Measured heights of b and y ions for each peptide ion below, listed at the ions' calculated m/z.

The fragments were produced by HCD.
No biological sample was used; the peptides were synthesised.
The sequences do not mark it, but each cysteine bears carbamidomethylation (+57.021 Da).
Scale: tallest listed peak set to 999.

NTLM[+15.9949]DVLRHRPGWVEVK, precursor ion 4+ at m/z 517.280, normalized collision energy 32
147.113	532	y1
216.098	159	b2
246.181	675	y2
459.602	30	y11+++
480.253	33	b8++
485.777	156	y8++
492.625	217	y12+++
530.967	220	y13+++
554.307	70	y9++
579.979	780	y14+++
617.673	999	y15+++
640.668	119	b16+++
651.356	322	y16+++
660.372	53	y5
675.359	72	b11++
795.947	34	y13++
796.909	61	b13++
814.446	64	y7
869.464	32	y14++

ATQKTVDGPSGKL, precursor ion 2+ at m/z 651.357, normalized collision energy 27
173.092	217	b2
301.151	133	b3
317.218	140	y3
429.246	116	b4
501.285	198	y10++
530.293	208	b5
558.325	999	y6
565.314	269	y11++
585.809	210	b12++
615.838	350	y12++
673.352	255	y7
744.389	724	b7
772.420	203	y8
873.468	676	y9
1001.563	393	y10
1042.516	190	b11

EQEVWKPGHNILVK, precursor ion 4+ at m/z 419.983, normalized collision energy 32
147.113	483	y1
246.181	236	y2
258.108	37	b2
293.180	32	y8+++
335.878	21	y9+++
359.265	181	y3
362.229	179	y6++
387.151	19	b3
390.740	126	y7++
397.905	118	y10+++
430.928	73	y11+++
439.266	999	y8++
472.349	80	y4
486.219	10	b4
503.314	298	y9++
546.267	5	b9++
586.392	133	y5
596.353	120	y10++
603.289	6	b10++
645.888	17	y11++
659.831	5	b11++
723.451	57	y6
780.473	104	y7
800.394	5	b6
877.525	322	y8
1005.620	7	y9

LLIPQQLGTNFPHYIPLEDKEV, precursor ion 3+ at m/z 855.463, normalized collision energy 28
227.175	999	b2
340.259	60	b3
375.224	96	y3
490.251	81	y4
619.293	45	y5
670.348	33	y11++
829.430	479	y7
879.938	74	y15++
936.481	90	y16++
942.514	123	y8
1000.510	34	y17++
1064.539	32	y18++
1105.578	74	y9
1113.066	399	y19++
1339.689	59	y11
1758.870	42	y15

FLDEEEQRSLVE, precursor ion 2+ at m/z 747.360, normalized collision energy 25
148.060	214	y1
247.129	675	y2
261.160	418	b2
360.213	19	y3
376.187	277	b3
447.245	31	y4
495.249	8	y8++
505.229	121	b4
524.241	103	b8++
559.770	19	y9++
567.757	547	b9++
603.346	199	y5
617.283	79	y10++
624.299	394	b10++
634.272	94	b5
673.825	364	y11++
673.833	364	b11++
731.405	214	y6
763.314	61	b6
860.447	315	y7
891.373	54	b7
989.490	315	y8
1047.474	152	b8
1118.532	249	y9
1134.506	216	b9
1233.559	999	y10
1247.590	922	b10
1346.643	166	y11
1346.659	166	b11

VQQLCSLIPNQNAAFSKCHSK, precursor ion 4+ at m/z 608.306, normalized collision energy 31
147.113	37	y1
228.134	47	b2
234.145	43	y2
330.168	14	y5++
356.193	66	b3
371.204	36	y3
373.684	8	y6++
447.219	9	y7++
469.277	62	b4
482.737	7	y8++
496.905	407	y13+++
518.256	10	y9++
531.234	44	y4
534.600	18	y14+++
575.277	28	y10++
629.308	41	b5
639.306	52	y11++
659.329	27	y5
696.328	127	y12++
716.340	103	b6
744.854	999	y13++
746.361	104	y6
801.396	73	y14++
829.424	149	b7
893.430	46	y7
964.467	46	y8
1035.504	21	y9
1149.547	27	y10
1277.606	10	y11

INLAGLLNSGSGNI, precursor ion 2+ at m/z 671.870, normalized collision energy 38
132.102	110	y1
228.134	999	b2
246.145	91	y2
303.166	23	y3
341.218	333	b3
390.198	21	y4
412.255	41	b4
447.220	25	y5
469.277	220	b5
534.252	50	y6
582.361	164	b6
648.295	18	y7
695.445	48	b7
809.488	16	b8